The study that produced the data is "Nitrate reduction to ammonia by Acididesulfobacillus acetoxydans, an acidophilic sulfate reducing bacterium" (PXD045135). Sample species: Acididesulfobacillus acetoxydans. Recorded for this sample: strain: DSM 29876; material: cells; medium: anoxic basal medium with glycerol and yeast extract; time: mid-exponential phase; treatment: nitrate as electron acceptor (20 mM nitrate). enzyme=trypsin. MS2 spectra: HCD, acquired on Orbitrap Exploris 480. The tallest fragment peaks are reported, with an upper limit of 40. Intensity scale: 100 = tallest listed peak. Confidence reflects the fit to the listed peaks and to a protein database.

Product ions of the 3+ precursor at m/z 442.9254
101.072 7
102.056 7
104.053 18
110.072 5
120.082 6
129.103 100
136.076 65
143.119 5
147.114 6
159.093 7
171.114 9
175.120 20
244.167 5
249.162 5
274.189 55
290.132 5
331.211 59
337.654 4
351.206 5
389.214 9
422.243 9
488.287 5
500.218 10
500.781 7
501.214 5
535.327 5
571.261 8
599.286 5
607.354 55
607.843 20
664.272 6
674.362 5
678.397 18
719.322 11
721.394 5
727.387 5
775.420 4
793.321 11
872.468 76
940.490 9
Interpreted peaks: 143.119: a2 | 159.093: W immonium | 171.114: b2 | 175.120: y1 | 274.189: y2 | 389.214: y3 | 488.287: y4 | 500.781: y8²⁺ | 535.327: b6-NH3 | 599.286: int(PTWVD) | 607.354: y11²⁺ | 674.362: y5 | 775.420: y6 | 872.468: y7
Assignment: IGGVKPTWVDVR (confidence 99%)
Theoretical neutral mass: 1325.7456 Da | Mass error: +6.6 ppm | Bond coverage: 10 of 11 | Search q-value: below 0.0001 | Species: Acididesulfobacillus acetoxydans | Neutral mass: 1325.754 Da | Stretches of unproven order: G3-V4
Probably co-isolated: GRDDYGELAGFK, charge 3, m/z 443.22; its peaks: 147.114: y1 | 351.206: y3 | 422.243: y4 | 664.272: b6 | 721.394: y7 | 793.321: b7